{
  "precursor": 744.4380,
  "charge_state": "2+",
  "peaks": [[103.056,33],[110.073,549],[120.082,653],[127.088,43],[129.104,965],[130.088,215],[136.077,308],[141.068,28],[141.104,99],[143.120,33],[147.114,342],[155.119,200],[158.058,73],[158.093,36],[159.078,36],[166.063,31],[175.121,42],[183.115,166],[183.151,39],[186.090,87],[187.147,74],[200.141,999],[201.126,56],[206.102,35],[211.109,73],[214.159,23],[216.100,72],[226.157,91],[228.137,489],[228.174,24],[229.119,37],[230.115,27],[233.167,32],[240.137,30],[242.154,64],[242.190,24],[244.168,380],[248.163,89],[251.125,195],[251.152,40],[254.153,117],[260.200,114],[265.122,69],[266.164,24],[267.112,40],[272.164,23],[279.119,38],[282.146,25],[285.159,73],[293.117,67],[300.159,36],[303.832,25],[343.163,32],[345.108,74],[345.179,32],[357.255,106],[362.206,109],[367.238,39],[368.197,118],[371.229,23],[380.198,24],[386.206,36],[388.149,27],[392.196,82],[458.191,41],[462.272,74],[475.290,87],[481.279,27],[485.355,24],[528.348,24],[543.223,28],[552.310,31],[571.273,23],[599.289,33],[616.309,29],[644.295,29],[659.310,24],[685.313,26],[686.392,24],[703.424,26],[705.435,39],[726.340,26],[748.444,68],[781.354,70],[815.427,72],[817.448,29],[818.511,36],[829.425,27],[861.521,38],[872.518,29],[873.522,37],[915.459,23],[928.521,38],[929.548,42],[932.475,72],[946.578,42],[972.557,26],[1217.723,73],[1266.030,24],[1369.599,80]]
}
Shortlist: {"[Acetyl]-NIGTIQLGYKLPK selected as M+1": "65%", "[Acetyl]-N[Deamidated]IGTIQLGYKLPK": "20%"}
Neutral mass: 1486.861 Da (M+1 peak)
Peak labels (best match): y1-H2O = 129.104; y1-NH3 = 130.088; immonium Y = 136.077; y1 = 147.114; y2-H2O = 226.157; a2 = 242.154; y2 = 244.168; y3 = 357.255; y4 = 485.355; y6 = 705.435; y7 = 818.511; y8-NH3 = 929.548; y8 = 946.578; y11 = 1217.723

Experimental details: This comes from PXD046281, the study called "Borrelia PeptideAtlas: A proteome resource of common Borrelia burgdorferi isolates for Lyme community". Species of origin: Borreliella burgdorferi. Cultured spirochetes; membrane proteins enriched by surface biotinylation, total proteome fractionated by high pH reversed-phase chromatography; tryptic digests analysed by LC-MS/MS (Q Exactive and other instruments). Conditions of this sample: strain: B31; time: stationary phase; method: Q Exactive.